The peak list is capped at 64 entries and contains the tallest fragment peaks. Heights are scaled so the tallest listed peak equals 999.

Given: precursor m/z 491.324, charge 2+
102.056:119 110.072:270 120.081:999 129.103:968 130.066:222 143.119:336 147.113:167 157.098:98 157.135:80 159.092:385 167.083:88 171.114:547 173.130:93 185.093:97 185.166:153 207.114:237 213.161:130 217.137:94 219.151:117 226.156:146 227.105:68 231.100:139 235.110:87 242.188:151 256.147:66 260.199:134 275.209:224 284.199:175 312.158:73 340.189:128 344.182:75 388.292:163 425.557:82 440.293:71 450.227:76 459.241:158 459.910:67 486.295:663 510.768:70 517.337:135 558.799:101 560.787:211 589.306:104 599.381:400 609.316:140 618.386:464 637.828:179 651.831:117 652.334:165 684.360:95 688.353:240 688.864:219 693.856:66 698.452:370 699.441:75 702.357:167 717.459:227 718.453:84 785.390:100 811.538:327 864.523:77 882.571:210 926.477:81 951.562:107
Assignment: VALVLPELK - firm, 99%
Modified residues: none; Intensity explained: 38%; Bond coverage: 7 of 8; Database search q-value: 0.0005; Species: Acididesulfobacillus acetoxydans; Specificity: one end was not made by the enzyme; Stretches of unproven order: P6-E7
Peak assignments: 102.056 -> imm(E), 129.103 -> y_1-H2O, 143.119 -> a_2, 147.113 -> y_1, 171.114 -> b_2, 242.188 -> y_2-H2O, 260.199 -> y_2, 284.199 -> b_3, 340.189 -> internal-LPE, 486.295 -> y_4, 599.381 -> y_5, 698.452 -> y_6, 811.538 -> y_7, 882.571 -> y_8

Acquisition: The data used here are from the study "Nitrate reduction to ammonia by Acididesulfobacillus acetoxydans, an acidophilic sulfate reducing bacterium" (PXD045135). The sample was sourced from Acididesulfobacillus acetoxydans. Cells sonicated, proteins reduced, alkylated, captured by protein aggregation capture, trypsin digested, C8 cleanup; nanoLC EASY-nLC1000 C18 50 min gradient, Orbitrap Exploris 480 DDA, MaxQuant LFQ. Conditions of this sample: strain: DSM 29876; material: cells; medium: anoxic basal medium with glycerol and yeast extract; time: mid-exponential phase; treatment: sulfate as electron acceptor (20 mM sulfate). Enzyme: trypsin. Mass spectrometer Orbitrap Exploris 480, fragmentation HCD.